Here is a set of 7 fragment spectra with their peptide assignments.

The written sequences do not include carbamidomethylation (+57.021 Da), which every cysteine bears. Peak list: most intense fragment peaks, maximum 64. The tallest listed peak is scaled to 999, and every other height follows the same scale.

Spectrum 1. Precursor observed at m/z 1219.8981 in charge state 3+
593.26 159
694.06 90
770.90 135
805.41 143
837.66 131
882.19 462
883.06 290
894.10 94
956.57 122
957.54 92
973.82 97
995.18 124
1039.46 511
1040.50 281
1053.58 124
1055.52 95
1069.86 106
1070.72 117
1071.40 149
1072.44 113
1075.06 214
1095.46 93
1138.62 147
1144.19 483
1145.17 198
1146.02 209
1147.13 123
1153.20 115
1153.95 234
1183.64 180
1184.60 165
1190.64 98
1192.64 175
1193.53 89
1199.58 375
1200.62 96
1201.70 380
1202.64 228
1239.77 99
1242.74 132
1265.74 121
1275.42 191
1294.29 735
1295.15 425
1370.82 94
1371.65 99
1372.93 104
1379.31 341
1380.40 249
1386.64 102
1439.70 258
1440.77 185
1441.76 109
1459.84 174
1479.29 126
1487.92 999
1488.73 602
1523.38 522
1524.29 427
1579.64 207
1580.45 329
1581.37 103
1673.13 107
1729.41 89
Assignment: TVNGQLAGCGIGDQPNECLWTFTVPHPDSPDFK
Match probability: 99%
Runners-up: none
Protein match: Pherophorin domain-containing protein (CHLRE_14g612633v5, A0A2K3CXE4)
Organism: Chlamydomonas reinhardtii
Annotated peaks: 593.26 is y5, 694.06 is y12 2+, 805.41 is y7, 837.66 is y14 2+, 894.10 is y15 2+, 973.82 is y16 2+, 1039.46 is y9, 1040.50 is y9 13C, 1053.58 is b11-H2O or y28 3+, 1071.40 is b11, 1072.44 is b11 13C, 1095.46 is y18 2+, 1138.62 is y10, 1144.19 is y19 2+, 1239.77 is y11, 1265.74 is y21 2+, 1294.29 is y22 2+, 1371.65 is b14, 1379.31 is y24 2+, 1386.64 is y12, 1487.92 is y26 2+ or y13, 1523.38 is y27 2+, 1579.64 is y28 2+, 1729.41 is y31 2+

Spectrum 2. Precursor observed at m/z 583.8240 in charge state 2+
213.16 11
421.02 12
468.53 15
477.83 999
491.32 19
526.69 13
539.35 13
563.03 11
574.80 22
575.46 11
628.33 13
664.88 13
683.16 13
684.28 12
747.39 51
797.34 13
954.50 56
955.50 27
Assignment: VIPASAPDATPK
Match probability: 90%
Runners-up: none
Protein match: ELYS-like domain-containing protein (CHLRE_16g683437v5, A0A2K3CU26)
Organism: Chlamydomonas reinhardtii
Annotated peaks: 213.16 is b2, 477.83 is y10 2+, 539.35 is b6, 574.80 is precursor-H2O 2+, 954.50 is y10, 955.50 is y10 13C

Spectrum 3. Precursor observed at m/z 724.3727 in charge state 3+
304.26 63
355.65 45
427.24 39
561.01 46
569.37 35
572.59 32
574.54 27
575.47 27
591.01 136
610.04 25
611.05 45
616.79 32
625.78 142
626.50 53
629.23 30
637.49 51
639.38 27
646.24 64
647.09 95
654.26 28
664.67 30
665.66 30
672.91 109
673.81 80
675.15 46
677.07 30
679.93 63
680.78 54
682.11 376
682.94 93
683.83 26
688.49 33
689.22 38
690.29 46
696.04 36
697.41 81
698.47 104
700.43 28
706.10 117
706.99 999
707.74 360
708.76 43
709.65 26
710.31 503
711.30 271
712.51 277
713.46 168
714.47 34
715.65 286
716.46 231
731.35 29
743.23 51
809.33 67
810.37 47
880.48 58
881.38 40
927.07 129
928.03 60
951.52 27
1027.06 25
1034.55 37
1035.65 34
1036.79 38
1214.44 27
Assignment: GGLHIVEQSLWAAVPQYM[Oxidation]R
Match probability: 90%
Runners-up: none
Annotated peaks: 569.37 is y9 2+, 625.78 is y10 2+, 672.91 is b13-H2O 2+, 682.11 is b13 2+, 710.31 is y5, 711.30 is y5 13C, 731.35 is b14 2+, 809.33 is y6, 880.48 is y7, 881.38 is y7 13C, 951.52 is y8, 1034.55 is b10

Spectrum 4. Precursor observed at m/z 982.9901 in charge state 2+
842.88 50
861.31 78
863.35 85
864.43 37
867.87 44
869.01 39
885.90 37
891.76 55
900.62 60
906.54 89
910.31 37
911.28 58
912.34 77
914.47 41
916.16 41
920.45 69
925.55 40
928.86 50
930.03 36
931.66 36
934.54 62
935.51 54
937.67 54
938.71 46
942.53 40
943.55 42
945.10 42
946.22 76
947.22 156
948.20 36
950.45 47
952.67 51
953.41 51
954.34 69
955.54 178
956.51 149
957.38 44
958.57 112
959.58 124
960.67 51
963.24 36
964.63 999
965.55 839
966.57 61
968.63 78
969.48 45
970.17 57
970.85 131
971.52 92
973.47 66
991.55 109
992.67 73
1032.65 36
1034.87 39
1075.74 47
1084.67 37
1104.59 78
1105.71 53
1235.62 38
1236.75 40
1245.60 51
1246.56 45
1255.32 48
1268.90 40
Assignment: ALSGDSAQMLGAGLEELFR
Match probability: 90%
Runners-up: none
Protein match: HECT-type E3 ubiquitin transferase (CHLRE_01g012450v5, A0A2K3E5J0)
Organism: Chlamydomonas reinhardtii
Annotated peaks: 861.31 is b9, 863.35 is y7, 864.43 is y7 13C, 934.54 is y8, 991.55 is y9, 992.67 is y9 13C, 1104.59 is y10, 1105.71 is y10 13C, 1235.62 is y11

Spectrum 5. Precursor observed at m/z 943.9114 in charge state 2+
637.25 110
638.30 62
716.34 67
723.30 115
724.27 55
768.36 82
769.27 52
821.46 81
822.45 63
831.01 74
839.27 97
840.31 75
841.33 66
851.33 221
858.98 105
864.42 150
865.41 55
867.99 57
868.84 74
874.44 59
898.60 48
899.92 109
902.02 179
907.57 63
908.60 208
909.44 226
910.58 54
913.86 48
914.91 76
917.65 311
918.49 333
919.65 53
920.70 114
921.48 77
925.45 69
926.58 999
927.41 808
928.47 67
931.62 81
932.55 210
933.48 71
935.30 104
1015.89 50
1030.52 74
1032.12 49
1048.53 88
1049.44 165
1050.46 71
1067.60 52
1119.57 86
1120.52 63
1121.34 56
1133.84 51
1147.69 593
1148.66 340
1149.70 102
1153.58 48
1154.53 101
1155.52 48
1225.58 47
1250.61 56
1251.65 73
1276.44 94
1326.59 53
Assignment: [Acetyl]-SVGEFTASNIAMDMDEK
Match probability: 90%
Runners-up: none
Protein match: PCI domain-containing protein (CHLRE_14g632775v5, A0A2K3CYU3)
Organism: Chlamydomonas reinhardtii
Annotated peaks: 637.25 is y5, 716.34 is b7-H2O, 768.36 is y6, 769.27 is y6 13C, 821.46 is b8, 839.27 is y7, 1030.52 is b10-H2O, 1048.53 is b10, 1049.44 is y9-NH3, 1050.46 is y9-NH3 13C, 1119.57 is b11, 1120.52 is b11 13C, 1153.58 is y10, 1250.61 is b12

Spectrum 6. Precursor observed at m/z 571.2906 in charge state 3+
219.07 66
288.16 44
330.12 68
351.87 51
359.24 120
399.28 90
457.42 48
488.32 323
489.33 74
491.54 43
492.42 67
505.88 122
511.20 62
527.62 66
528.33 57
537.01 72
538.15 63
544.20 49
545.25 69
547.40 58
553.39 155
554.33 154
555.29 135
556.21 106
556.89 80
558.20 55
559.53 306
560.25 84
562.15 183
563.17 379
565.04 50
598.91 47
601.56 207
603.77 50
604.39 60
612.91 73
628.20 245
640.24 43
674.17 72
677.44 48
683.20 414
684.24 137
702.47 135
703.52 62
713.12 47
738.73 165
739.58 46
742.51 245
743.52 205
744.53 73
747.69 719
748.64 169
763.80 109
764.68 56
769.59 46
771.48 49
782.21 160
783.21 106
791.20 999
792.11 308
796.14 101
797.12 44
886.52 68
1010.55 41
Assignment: MSEYEKIETLEAIR
Match probability: 99%
Runners-up: none
Annotated peaks: 219.07 is b2, 288.16 is y2, 330.12 is b3-H2O, 359.24 is y3, 488.32 is y4, 489.33 is y4 13C, 505.88 is b8 2+, 511.20 is b4, 537.01 is y9 2+, 601.56 is y10 2+ or y5, 612.91 is b10 2+, 640.24 is b5, 677.44 is b11 2+, 683.20 is y11 2+, 702.47 is y6, 703.52 is y6 13C, 713.12 is b12 2+, 747.69 is y12 2+, 769.59 is b13 2+, 791.20 is y13 2+, 1010.55 is b8

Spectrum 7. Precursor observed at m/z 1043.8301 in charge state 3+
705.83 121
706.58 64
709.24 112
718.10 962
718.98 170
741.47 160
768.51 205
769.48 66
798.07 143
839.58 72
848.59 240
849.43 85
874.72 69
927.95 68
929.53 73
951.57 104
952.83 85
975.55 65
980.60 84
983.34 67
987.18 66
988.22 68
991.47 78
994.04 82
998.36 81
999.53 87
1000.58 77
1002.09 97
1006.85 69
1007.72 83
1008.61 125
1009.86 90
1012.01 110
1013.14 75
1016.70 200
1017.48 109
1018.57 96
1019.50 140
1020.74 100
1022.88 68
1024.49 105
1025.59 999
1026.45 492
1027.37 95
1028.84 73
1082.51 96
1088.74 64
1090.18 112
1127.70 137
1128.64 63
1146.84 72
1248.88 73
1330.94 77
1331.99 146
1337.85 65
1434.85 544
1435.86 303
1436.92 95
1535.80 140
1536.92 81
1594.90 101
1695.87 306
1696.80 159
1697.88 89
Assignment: AIGCSMFALCNNAALTPPIFSALCSTWR
Match probability: 90%
Runners-up: none
Protein match: Putative copper assimilation accessory protein (CTR3, A8IAT7)
Organism: Chlamydomonas reinhardtii
Annotated peaks: 718.10 is y12 2+, 741.47 is b14 2+, 768.51 is y13 2+, 798.07 is b15 2+, 839.58 is b16-H2O 2+, 848.59 is b16 2+, 951.57 is b9, 980.60 is y8, 1002.09 is b19 2+, 1090.18 is y19 2+, 1127.70 is y9, 1128.64 is y9 13C, 1146.84 is y20 2+, 1337.85 is y11, 1434.85 is y12, 1435.86 is y12 13C, 1535.80 is y13, 1536.92 is y13 13C, 1594.90 is b15, 1695.87 is b16, 1696.80 is b16 13C

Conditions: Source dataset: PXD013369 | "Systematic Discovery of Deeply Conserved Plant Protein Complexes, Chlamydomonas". The biological source of the sample is Chlamydomonas reinhardtii. Native lysis (liquid N2 grinding, freeze-thaw, NP40 buffer, sonication) or CelLytic PN nuclear extraction; SEC (BioSep-SEC-s4000) or mixed-bed ion exchange (PolyWAX-PolyWAX-PolyCAT); trypsin digestion (SP3 or in solution); C18 desalting; 75 min topspeed CID LC-MS/MS on Orbitrap Fusion or Fusion Lumos. Protein digestion was performed with trypsin. Expect fragment mass errors of up to 0.5 m/z.